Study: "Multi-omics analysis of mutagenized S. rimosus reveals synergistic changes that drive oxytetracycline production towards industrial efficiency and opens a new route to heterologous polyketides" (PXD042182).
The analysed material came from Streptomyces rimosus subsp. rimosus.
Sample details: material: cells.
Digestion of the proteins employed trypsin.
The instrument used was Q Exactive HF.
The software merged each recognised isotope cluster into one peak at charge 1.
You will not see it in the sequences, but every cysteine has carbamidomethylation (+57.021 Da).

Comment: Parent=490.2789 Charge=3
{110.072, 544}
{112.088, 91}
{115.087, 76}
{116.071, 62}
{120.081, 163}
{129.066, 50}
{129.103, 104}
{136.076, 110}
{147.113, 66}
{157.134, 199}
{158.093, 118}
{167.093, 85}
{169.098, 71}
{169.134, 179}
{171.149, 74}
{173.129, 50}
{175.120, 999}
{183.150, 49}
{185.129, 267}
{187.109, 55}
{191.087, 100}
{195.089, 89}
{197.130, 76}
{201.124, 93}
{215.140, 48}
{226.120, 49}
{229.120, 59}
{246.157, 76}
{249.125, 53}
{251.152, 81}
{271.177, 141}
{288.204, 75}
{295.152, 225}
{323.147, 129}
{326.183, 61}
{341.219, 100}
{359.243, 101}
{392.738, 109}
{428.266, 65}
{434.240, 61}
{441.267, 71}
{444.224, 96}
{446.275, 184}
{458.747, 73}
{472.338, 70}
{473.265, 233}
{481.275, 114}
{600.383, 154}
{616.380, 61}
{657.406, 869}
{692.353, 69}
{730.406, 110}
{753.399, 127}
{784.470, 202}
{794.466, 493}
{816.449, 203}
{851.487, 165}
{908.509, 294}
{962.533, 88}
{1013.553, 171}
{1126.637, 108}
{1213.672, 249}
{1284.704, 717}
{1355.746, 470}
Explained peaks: y1 = 175.120 | y4 = 444.224 | y10 = 1013.553 | y11 = 1126.637 | y12 = 1213.672 | y13 = 1284.704 | y14 = 1355.746 | b2 = 185.129 | y1-NH3 = 158.093 | y7-NH3 = 753.399 | a2 = 157.134 | immonium R-NH3 = 112.088
Sequence: IAASLTAAGLRPGDR
Reliability: secure
Other candidates: none
Modified residues: none | Formula: C62H109N21O20 | Precursor error: -0.6 ppm | Matched intensity: 34% | Backbone bonds with an ion: 7 of 14 | Taxon: Streptomyces rimosus | Observed mass: 1467.815 Da | Residues whose order the peaks leave open: T6-R11, P12-D14